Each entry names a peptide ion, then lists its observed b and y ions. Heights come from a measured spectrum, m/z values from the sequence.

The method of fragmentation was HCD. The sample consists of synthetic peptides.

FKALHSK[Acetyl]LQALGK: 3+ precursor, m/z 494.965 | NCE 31
147.113 14 y(1)
204.134 42 y(2)
276.171 10 b(2)
299.179 4 b(5)++
317.218 16 y(3)
347.208 3 b(3)
388.255 16 y(4)
427.748 6 b(7)++
443.771 3 y(8)++
484.290 8 b(8)++
512.301 60 y(9)++
516.314 12 y(5)
548.319 15 b(9)++
568.843 13 y(10)++
583.838 16 b(10)++
597.351 6 b(5)
604.362 100 y(11)++
629.398 18 y(6)
640.380 2 b(11)++
668.409 65 y(12)++
799.504 7 y(7)
854.488 1 b(7)
886.536 34 y(8)
967.572 3 b(8)
1023.595 10 y(9)
1095.631 1 b(9)
1136.679 1 y(10)
1166.668 3 b(10)

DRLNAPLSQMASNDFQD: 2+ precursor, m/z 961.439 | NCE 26
134.045 1 y(1)
262.103 61 y(2)
272.135 9 b(2)
385.219 8 b(3)
409.172 21 y(3)
498.267 4 b(9)++
499.262 29 b(4)
524.199 7 y(4)
563.787 6 b(10)++
570.299 100 b(5)
599.306 8 b(11)++
638.242 9 y(5)
642.822 4 b(12)++
667.352 4 b(6)
725.274 19 y(6)
757.357 25 b(14)++
780.436 54 b(7)
796.311 17 y(7)
830.891 14 b(15)++
867.468 25 b(8)
894.920 12 b(16)++
927.351 16 y(8)
995.527 45 b(9)
1055.410 5 y(9)
1126.567 43 b(10)
1142.442 7 y(10)
1197.604 53 b(11)
1284.636 17 b(12)
1352.579 13 y(12)
1398.679 10 b(13)
1423.616 1 y(13)
1513.706 6 b(14)
1660.775 2 b(15)

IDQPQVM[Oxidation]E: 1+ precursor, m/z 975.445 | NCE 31
229.118 4 b(2)
295.096 14 y(2)
357.177 25 b(3)
394.164 27 y(3)
454.230 4 b(4)
522.223 3 y(4)
582.288 14 b(5)
619.276 100 y(5)
681.357 11 b(6)
747.334 2 y(6)
828.392 3 b(7)